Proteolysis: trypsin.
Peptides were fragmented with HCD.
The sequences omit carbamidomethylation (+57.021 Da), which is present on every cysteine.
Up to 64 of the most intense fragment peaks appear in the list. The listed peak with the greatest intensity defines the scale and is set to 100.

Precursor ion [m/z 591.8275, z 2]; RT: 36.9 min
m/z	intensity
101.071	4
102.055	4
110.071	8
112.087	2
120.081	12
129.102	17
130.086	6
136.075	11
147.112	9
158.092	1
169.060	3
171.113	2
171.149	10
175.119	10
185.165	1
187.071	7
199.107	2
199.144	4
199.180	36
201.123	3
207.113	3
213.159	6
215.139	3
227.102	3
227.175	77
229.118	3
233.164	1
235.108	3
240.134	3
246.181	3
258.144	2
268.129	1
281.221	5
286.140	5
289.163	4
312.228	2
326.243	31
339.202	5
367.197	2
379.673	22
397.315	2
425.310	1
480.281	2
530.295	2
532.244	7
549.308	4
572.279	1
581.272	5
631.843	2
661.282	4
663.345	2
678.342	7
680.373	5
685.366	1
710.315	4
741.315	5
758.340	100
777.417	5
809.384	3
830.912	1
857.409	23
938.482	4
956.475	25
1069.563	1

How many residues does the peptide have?
10 amino acid residues.

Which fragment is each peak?
102.055,imm. E
112.087,imm. R-17
158.092,y1-17
171.149,internal VV-28
175.119,y1
185.165,internal LV-28
199.107,internal PE-28
199.144,internal VV
199.180,a2
213.159,internal LV
227.102,internal PE
227.175,b2
289.163,y2
312.228,internal LVV
326.243,b3
379.673,y6^2
397.315,a4
425.310,b4
532.244,y4
661.282,y5
741.315,y6-17
758.340,y6
857.409,y7
956.475,y8
1069.563,y9

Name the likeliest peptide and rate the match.
LLVVPENENR
Confidence: 99%

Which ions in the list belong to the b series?
b2, b3 and b4.

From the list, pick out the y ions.
y1, y2, y4, y5, y6, y7, y8 and y9.

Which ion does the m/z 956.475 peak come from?
The peak at m/z 956.475 is the ion y8, which here means the last 8 residues (VVPENENR), charge 1+.

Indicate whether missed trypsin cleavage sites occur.
No missed sites.